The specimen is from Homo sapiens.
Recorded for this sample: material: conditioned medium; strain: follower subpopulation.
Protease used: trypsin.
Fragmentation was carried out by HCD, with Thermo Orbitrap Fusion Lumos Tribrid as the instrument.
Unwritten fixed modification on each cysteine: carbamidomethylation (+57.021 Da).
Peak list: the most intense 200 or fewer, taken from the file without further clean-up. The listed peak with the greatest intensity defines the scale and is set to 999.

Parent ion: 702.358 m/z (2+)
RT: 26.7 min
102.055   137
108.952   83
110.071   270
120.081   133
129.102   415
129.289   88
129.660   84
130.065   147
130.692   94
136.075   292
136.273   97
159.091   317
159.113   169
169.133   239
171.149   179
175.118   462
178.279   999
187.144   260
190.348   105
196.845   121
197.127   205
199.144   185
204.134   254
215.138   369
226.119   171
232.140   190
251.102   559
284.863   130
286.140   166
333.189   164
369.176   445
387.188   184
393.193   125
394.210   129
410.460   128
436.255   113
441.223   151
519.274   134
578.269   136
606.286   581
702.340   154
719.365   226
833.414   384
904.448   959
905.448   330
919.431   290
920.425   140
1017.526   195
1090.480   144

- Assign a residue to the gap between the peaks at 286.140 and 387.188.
  A difference of 101.048 is observed; it matches threonine (T), residue mass 101.048.

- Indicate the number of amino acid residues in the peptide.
  Its length is 14 residues.

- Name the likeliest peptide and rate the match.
  GDLTIANLGTSEGR, probability 99%

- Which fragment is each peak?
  [(102.055, "Imm-E"), (175.118, "y1"), (232.140, "y2"), (286.140, "b3"), (369.176, "b4-H2O"), (387.188, "b4"), (606.286, "y6"), (719.365, "y7"), (833.414, "y8"), (904.448, "y9"), (905.448, "y9 isotope"), (1017.526, "y10")]